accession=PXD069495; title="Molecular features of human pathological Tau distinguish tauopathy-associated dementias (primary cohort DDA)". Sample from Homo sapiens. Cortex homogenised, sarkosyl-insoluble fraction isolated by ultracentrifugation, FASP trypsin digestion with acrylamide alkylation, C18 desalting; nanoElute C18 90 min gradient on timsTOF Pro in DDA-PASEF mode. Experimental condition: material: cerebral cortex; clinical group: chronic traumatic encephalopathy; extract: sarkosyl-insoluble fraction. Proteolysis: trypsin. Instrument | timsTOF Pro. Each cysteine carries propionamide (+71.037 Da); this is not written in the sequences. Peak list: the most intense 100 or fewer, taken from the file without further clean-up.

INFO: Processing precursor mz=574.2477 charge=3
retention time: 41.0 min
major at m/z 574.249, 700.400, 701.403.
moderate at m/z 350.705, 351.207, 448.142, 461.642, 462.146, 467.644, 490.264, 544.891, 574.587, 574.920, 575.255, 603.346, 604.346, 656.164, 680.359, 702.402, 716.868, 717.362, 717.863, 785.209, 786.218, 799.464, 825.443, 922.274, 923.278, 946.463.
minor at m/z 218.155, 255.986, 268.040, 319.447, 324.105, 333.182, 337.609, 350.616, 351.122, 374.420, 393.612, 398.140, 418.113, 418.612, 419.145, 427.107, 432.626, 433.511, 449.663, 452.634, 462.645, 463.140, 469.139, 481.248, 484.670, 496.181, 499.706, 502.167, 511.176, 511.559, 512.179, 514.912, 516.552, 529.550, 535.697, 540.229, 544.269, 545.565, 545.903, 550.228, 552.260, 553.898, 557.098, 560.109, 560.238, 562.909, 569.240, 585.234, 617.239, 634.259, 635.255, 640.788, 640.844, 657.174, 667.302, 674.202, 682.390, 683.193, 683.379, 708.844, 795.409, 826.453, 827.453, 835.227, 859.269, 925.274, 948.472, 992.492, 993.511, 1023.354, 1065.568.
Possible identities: no reliable match